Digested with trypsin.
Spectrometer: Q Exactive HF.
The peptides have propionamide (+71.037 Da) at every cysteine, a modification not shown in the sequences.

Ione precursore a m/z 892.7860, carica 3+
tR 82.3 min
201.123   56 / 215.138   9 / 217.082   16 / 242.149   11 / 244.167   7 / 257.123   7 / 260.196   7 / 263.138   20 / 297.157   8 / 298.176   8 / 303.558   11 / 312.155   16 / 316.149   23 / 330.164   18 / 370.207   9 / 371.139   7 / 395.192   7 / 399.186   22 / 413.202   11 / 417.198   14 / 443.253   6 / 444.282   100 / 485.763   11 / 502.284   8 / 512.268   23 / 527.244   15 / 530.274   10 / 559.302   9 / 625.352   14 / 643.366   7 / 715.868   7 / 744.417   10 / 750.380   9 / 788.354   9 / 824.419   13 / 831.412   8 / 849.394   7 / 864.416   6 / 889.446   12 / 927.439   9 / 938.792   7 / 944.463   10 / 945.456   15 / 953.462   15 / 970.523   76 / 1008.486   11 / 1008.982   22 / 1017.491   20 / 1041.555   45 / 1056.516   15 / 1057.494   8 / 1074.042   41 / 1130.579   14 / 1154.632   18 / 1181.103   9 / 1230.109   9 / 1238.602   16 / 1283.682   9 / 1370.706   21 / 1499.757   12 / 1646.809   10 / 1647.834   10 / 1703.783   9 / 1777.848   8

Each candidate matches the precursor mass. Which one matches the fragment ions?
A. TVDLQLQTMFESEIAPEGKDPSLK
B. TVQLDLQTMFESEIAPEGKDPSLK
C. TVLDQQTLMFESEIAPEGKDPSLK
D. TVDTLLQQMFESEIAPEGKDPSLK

D - TVDTLLQQMFESEIAPEGKDPSLK.

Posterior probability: 0.99
Ion assignments: 444.282 [y4], 970.523 [y9], 201.123 [b2], 1041.555 [y10], 1074.042 [y19²⁺], 316.149 [b3], 512.268 [b5-H2O], 399.186 [b4-H2O], 1008.982 [y18-NH3²⁺], 1370.706 [y13], 1017.491 [y18²⁺], 1154.632 [y11], 330.164 [int. DTL], 1238.602 [y22²⁺], 217.082 [int. DT], 312.155 [int. DTL-H2O], 953.462 [y17²⁺], 527.244 [int. PEGKD], 625.352 [b6-H2O], 1130.579 [y20²⁺], 417.198 [b4], 1499.757 [y14], 889.446 [y16²⁺], 1008.486 [y18-H2O²⁺], 485.763 [y9²⁺], 413.202 [int. DPSL], 242.149 [int. LQ], 744.417 [y7], 944.463 [y17-H2O²⁺], 530.274 [b5], 1646.809 [y15], 215.138 [int. TL], 370.207 [int. LQQ], 750.380 [y14²⁺], 1181.103 [y21²⁺], 1230.109 [y22-NH3²⁺], 559.302 [y5], 1283.682 [y12], 502.284 [a5], 1777.848 [y16], 298.176 [int. PSL], 643.366 [b6], 257.123 [int. QQ], 260.196 [y2]